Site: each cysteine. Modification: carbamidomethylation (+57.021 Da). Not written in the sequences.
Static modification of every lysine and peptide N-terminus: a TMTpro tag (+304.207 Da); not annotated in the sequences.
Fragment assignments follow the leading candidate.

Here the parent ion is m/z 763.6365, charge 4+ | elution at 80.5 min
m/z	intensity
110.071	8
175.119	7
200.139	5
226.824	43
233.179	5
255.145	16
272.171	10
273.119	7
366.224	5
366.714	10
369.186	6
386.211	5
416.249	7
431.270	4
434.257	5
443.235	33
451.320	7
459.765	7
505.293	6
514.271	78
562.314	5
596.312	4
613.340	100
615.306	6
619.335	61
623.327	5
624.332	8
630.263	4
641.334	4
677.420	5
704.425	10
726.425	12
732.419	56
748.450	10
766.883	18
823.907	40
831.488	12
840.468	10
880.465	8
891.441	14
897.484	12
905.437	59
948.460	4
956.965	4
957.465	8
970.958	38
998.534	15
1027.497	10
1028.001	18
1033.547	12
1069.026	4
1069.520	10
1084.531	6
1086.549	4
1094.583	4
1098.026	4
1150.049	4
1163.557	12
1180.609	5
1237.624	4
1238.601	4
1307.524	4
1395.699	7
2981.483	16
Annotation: 110.071 immonium H, 175.119 y1, 255.145 y2-NH3, 272.171 y2, 273.119 internal TGN, 369.186 y3-NH3, 386.211 y3, 434.257 b1, 443.235 y4, 505.293 b2, 514.271 y5, 562.314 b3, 596.312 y6-NH3, 613.340 y6, 619.335 b4, 704.425 a5, 726.425 y7, 732.419 b5, 766.883 b13++, 823.907 b14++, 831.488 b6, 840.468 y8, 880.465 y9-NH3, 897.484 y9, 905.437 b15++, 970.958 b16++, 998.534 y10, 1027.497 b17++, 1028.001 b17++ M+1, 1033.547 b8, 1069.026 b18-H2O++, 1069.520 b18-H2O++ M+1, 1094.583 y11-NH3, 1098.026 b19-NH3++, 1163.557 b20++, 1180.609 b9, 1395.699 b12
Best match: EAGGIVSDFTGGHNYMLTGNIVAGNPR (firm)
Precursor error: -1.2 ppm
Share of listed intensity explained: 78%
Backbone bonds with an ion: 23 of 26
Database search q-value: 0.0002
Measured neutral mass: 3050.517 Da
Order not shown by the fragments: S7-D8, T10-G12

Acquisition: Proteins were proteolysed with trypsin. Data were collected on Orbitrap Fusion Lumos.